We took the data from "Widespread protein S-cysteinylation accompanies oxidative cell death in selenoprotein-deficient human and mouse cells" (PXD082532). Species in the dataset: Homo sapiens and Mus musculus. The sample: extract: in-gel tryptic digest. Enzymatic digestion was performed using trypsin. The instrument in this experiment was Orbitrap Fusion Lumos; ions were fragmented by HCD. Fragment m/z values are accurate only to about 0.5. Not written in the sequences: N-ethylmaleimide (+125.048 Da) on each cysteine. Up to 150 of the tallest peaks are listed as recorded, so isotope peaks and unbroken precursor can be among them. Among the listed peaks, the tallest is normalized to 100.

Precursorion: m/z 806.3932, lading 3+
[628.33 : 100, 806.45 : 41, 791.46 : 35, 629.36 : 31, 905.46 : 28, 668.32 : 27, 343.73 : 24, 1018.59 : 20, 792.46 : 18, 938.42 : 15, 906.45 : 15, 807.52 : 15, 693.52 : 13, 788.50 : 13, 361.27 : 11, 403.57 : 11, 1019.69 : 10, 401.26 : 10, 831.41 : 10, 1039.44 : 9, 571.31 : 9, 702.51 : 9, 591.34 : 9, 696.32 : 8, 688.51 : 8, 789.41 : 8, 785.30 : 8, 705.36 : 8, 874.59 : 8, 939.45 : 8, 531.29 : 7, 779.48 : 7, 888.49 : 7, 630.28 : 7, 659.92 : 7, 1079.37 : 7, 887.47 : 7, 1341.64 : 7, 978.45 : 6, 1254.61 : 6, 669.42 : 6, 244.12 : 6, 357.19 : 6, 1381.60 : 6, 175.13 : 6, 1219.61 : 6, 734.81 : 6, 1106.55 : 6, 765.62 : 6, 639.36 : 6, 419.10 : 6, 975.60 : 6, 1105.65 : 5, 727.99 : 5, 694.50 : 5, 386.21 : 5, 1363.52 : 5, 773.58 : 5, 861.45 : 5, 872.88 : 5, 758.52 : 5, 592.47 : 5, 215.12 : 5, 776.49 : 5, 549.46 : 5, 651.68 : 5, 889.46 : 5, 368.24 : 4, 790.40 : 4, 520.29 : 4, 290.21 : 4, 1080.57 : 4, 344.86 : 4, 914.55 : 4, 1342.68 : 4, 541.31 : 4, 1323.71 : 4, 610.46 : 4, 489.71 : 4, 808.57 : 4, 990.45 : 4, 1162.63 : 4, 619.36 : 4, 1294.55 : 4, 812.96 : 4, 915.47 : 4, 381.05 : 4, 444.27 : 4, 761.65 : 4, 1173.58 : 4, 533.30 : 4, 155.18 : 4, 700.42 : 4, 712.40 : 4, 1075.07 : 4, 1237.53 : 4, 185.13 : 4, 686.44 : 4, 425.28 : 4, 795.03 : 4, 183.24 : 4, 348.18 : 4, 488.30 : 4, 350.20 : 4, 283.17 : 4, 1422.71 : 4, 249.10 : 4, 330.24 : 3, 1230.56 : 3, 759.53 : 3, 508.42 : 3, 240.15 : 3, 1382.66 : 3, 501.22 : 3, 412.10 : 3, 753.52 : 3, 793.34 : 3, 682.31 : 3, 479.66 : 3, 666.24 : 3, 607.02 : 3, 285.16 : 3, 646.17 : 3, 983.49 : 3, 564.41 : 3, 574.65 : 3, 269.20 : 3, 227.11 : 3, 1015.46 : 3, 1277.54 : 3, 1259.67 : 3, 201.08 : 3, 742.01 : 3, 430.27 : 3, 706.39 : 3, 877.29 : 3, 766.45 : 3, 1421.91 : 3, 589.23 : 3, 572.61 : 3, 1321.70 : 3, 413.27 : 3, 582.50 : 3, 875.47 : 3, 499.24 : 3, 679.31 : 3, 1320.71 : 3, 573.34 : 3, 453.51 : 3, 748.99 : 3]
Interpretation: KDLYANTVLSGGTTM[Oxidation]YPDIADR - high, 99%
Modifications: oxidation on M15
Precursor mass error: -0.1 ppm
Cleavages seen: 18 of 21
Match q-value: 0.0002
From protein: Cytoskeletal beta-actin (Actb, O89054)
Species: Mus musculus
Explained peaks: [(175.13, "y1"), (244.12, "b2"), (290.21, "y2"), (343.73, "y6^2+"), (357.19, "b3"), (361.27, "y3"), (403.57, "b7^2+"), (520.29, "b4"), (571.31, "y5-H2O"), (589.23, "y5"), (591.34, "b5"), (628.33, "y11^2+"), (668.32, "y6-H2O"), (686.44, "y6"), (702.51, "b14-H2O^2+"), (705.36, "b6"), (706.39, "b6 isotope"), (785.30, "b15^2+"), (788.50, "b7-H2O"), (831.41, "y7-H2O"), (887.47, "b8-H2O"), (888.49, "b8-NH3"), (889.46, "b8-NH3 isotope"), (905.46, "b8"), (906.45, "b8 isotope"), (978.45, "y8-H2O"), (1018.59, "b9"), (1019.69, "b9 isotope"), (1105.65, "b10"), (1162.63, "b11"), (1219.61, "b12"), (1320.71, "b13"), (1321.70, "b13 isotope")]